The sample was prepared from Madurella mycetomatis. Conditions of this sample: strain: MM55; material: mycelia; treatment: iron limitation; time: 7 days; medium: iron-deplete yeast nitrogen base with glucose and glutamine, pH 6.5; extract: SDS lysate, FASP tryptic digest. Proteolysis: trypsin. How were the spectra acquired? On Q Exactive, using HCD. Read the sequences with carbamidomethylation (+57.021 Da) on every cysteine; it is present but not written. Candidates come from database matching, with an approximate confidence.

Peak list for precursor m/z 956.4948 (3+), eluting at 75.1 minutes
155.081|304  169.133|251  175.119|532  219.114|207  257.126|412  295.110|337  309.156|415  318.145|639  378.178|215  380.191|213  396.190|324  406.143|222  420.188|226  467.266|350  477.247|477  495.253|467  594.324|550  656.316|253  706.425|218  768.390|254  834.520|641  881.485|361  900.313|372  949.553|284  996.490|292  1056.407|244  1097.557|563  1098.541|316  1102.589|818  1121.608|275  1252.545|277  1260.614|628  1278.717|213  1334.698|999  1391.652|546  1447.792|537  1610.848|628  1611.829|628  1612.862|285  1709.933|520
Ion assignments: y1 +R = 175.119, y6 = 706.425, y7 +K = 834.520, y8 +D = 949.553, y10 +GD = 1121.608, y13 +GGV = 1334.698, y14 +L = 1447.792, y15 +Y = 1610.848, y16 +V = 1709.933, y21^2 = 1102.589, b3 +GAQ = 257.126, b4 +Y = 420.188, int(PPN) = 309.156, int(PPNS) = 396.190, int(PPNSV) = 495.253, int(PPNSVV) = 594.324
Hits:
1. GAQYMLPPNSVVYLGGVGDDKYAAILR 90%
Modifications: none; Molecular formula: C130H203N33O38S; Monoisotopic mass: 2866.4688 Da; Mass error: -2.2 ppm; Explained intensity: 48%; From protein: Adenosine kinase (MMYC01_202459, A0A175WA80); Protein positions: 72-98